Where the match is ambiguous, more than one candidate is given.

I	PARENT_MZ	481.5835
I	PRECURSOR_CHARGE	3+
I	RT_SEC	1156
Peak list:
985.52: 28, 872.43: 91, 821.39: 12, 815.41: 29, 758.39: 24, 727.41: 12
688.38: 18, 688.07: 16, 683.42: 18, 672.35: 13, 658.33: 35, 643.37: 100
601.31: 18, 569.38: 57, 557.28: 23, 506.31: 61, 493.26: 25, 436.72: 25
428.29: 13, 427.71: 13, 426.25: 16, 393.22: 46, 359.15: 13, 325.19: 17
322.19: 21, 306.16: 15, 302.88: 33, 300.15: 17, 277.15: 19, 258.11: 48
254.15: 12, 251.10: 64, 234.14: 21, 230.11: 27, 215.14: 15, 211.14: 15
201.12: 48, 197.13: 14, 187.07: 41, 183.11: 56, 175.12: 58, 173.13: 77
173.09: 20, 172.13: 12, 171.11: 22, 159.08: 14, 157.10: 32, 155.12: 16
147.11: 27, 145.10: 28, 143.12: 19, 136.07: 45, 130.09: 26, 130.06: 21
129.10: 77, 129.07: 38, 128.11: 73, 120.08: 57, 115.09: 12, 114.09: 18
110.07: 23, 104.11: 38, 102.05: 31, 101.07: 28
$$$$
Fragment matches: 175.12 y1, 322.19 y2, 393.22 y3, 506.31 y4, 643.37 y5, 758.39 y6, 815.41 y7, 872.43 y8, 436.72 y8^2, 985.52 y9, 493.26 y9^2, 201.12 b2, 183.11 b2-H2O, 254.15 b3-H2O, 173.13 a2, 230.11 int. TAG, 258.11 int. AGE, 300.15 int. GEL, 359.15 int. TAGE, 102.05 imm E, 110.07 imm H, 120.08 imm F
Interpretation: VTAGELGGN(+0.98)HLAFR 0.99
Mods: deamidation on N9
Formula: C63H99N19O20
Monoisotopic mass: 1441.7314 Da
Bonds covered: 10 of 13
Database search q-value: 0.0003
Protein: 3-oxoacyl-[acyl-carrier-protein] reductase (Cbr4, Q91VT4)
Protein positions: 41-54
Species: Mus musculus
Order taken from the database: V1-T2, A3-E5

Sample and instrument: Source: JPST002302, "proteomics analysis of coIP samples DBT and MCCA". The sample was sourced from Mus musculus. The sample: treatment: anti-DBT antibody pull-down. The enzyme used for digestion was trypsin. Precursors were fragmented using HCD; instrument: Q Exactive.